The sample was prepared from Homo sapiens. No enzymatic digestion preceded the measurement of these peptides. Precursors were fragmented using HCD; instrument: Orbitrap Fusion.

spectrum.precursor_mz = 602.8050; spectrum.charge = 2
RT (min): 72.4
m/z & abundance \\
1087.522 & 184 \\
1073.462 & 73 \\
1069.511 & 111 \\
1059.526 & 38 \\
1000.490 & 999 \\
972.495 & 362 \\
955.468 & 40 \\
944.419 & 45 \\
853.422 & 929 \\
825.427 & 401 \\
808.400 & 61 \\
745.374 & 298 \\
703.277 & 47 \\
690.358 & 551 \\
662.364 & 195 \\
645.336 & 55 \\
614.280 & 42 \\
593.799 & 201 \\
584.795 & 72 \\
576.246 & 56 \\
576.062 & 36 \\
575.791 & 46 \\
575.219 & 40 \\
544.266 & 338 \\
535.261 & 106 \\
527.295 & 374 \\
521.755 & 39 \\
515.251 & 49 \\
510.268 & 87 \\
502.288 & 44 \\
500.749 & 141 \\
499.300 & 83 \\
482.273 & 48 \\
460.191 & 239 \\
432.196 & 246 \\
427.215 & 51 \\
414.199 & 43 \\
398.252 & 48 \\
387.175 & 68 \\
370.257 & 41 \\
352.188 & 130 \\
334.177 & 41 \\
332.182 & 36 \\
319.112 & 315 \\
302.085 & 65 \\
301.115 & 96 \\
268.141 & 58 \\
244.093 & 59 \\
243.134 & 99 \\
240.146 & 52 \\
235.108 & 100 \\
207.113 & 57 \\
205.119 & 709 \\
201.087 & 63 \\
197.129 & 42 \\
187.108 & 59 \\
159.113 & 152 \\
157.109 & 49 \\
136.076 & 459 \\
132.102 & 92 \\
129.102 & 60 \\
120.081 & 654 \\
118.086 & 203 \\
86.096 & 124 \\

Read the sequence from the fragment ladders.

The neutral mass is 1203.595 Da for the 2+ precursor at m/z 602.8050.

The y-ion series, read from the C-terminus, with a start of 19.018 (water plus a proton):
y1 118.086: +99.068 = V
y2 205.119: +87.033 = S
y3 352.188: +147.069 = F
y4 515.251: +163.063 = Y
How far from the last y ion to MH+? 689.35 = a gap, left open

Start at 1.007 (a proton) and follow the b series from the N-terminus:
b? 398.252: +397.245 = a gap, left open
b? 527.295: +129.043 = E
b? 690.358: +163.063 = Y
b? 853.422: +163.064 = Y
b? 1000.490: +147.068 = F
b? 1087.522: +87.032 = S
Mass difference, last b ion to MH+ minus H2O: 99.07 = V

These steps get as far as <gap 397.245>EYYFSV, leaving the gaps open.

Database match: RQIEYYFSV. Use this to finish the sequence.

397.245 = RQI (calculated 397.244)
Total: 1203.592 Da calculated, 1203.595 Da from the precursor.

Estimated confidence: 0.99
Explained peaks:
  1000.490 b7
  853.422 b6
  205.119 y2
  120.081 Imm-F
  690.358 b5
  136.076 Imm-Y
  825.427 a6
  527.295 b4
  972.495 a7
  544.266 b8++
  118.086 y1
  593.799 p-H2O++
  662.364 a5
  1087.522 b8
  500.749 b7++
  352.188 y3
  86.096 Imm-L/I
  1069.511 b8-H2O
  535.261 b8-H2O++
  235.108 internal-FS
  243.134 internal-IE
  510.268 b4-NH3
  499.300 a4
  187.108 y2-H2O
  268.141 b2-NH3
  207.113 internal-FS-CO
  427.215 b6++
  515.251 y4
  398.252 b3
  370.257 a3
  334.177 y3-H2O
  1059.526 a8